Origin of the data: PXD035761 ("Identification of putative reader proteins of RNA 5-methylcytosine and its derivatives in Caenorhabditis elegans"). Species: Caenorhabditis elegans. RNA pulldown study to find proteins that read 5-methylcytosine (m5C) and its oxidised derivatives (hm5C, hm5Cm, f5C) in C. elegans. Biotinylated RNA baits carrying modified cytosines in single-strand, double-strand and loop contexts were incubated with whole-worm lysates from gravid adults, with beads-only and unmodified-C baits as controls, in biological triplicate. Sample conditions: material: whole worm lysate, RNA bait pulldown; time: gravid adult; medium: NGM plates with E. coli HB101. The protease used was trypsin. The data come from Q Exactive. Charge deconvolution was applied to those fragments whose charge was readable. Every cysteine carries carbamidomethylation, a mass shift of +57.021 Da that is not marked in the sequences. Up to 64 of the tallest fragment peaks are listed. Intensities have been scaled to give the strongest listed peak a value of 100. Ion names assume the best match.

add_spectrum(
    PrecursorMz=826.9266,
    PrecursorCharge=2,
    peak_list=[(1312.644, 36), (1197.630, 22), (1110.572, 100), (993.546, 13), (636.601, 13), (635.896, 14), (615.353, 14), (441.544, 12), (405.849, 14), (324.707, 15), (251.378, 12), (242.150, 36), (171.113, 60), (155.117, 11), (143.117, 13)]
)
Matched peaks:
mz,ion
1110.572,y9
1197.630,y10 +S
1312.644,y11 +D
171.113,b2 +VA
242.150,b3 +A
143.117,a2
Matches:
1. VAAVDSPSFVMNLFR - fairly confident
Molecular formula: C75H117N19O21S
Precursor mass error: -0.3 ppm
Bonds covered: 5 of 14
Protein's organism: Caenorhabditis elegans
Precursor neutral mass: 1651.839 Da
Order not fixed by the main ion series: V1-A2, P7-R15